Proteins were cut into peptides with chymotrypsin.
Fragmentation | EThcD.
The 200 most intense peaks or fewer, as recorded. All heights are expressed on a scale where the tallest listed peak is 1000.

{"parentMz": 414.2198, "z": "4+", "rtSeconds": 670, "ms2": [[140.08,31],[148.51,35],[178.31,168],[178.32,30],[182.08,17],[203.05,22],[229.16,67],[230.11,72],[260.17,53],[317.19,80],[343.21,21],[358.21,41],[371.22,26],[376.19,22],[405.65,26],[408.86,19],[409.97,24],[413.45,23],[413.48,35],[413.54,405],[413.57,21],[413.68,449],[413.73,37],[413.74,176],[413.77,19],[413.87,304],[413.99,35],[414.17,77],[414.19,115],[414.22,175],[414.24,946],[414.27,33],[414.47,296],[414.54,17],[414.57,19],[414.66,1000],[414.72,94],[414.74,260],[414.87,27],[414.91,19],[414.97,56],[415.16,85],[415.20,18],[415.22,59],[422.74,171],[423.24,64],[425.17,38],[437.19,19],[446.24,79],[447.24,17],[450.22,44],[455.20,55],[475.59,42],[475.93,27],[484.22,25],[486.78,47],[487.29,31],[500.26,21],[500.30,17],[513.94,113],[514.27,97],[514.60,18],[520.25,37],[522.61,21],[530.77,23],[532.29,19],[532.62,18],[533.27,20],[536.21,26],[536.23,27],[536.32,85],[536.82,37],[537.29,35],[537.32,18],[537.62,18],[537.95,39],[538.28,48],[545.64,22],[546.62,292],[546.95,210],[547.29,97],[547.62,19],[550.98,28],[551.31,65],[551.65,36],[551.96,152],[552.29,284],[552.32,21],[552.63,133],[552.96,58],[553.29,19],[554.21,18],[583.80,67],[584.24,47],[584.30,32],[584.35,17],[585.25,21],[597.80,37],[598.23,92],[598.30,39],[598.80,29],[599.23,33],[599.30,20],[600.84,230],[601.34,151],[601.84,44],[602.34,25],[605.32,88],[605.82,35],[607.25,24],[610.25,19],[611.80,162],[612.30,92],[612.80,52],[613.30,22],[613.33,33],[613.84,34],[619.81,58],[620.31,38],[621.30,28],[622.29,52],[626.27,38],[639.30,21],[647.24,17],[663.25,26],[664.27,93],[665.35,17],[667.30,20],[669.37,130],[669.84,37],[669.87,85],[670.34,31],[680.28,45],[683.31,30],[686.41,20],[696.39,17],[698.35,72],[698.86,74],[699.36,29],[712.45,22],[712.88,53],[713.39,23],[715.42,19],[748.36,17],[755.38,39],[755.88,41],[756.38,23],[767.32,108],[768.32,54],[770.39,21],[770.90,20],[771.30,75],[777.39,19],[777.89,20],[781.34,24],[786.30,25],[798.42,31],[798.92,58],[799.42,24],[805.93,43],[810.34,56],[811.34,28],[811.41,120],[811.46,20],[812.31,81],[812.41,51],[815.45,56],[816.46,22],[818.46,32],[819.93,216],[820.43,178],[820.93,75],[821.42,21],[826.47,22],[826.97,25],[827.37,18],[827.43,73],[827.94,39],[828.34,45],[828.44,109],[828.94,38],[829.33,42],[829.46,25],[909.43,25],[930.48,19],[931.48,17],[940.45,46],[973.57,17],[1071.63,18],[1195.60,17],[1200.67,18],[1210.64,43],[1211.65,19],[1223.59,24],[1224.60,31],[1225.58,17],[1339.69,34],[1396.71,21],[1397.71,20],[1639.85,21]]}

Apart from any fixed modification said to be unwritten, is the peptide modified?
No, there is none to report.

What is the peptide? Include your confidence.
1. KNGERIEKVEHSDL (99%)

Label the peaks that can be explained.
613.33 = y10^2, 455.20 = z4, 584.24 = z5, 683.31 = z6, 940.45 = z8, 605.32 = z10^2, 669.84 = z11^2, 698.35 = z12^2, 755.38 = z13^2, 260.17 = c2, 317.19 = c3, 446.24 = c4, 715.42 = c6, 358.21 = c6^2, 422.74 = c7^2, 486.78 = c8^2, 1071.63 = c9, 1200.67 = c10, 600.84 = c10^2, 669.37 = c11^2, 712.88 = c12^2, 475.59 = c12^3, 770.39 = c13^2, 513.94 = c13^3, 585.25 = z5+1, 812.41 = z7+1, 1210.64 = z10+1, 1339.69 = z11+1, 1396.71 = z12+1, 409.97 = precursor-17^4, 414.22 = precursor^4, 551.96 = precursor^3, 827.43 = precursor^2, 414.47 = precursor^4 13C, 423.24 = c7^2 13C, 447.24 = c4 13C, 475.93 = c12^3 13C, 487.29 = c8^2 13C, 514.27 = c13^3 13C, 514.60 = c13^3 13C2, 552.29 = precursor^3 13C, 552.63 = precursor^3 13C2, 552.96 = precursor^3 13C3, 601.34 = c10^2 13C, 601.84 = c10^2 13C2, 602.34 = c10^2 13C3, 605.82 = z10^2 13C, 613.84 = y10^2 13C, 669.87 = c11^2 13C, 670.34 = z11^2 13C, 698.86 = z12^2 13C, 699.36 = z12^2 13C2, 713.39 = c12^2 13C, 755.88 = z13^2 13C, 756.38 = z13^2 13C2, 770.90 = c13^2 13C, 827.94 = precursor^2 13C, 1211.65 = z10+1 13C, 1397.71 = z12+1 13C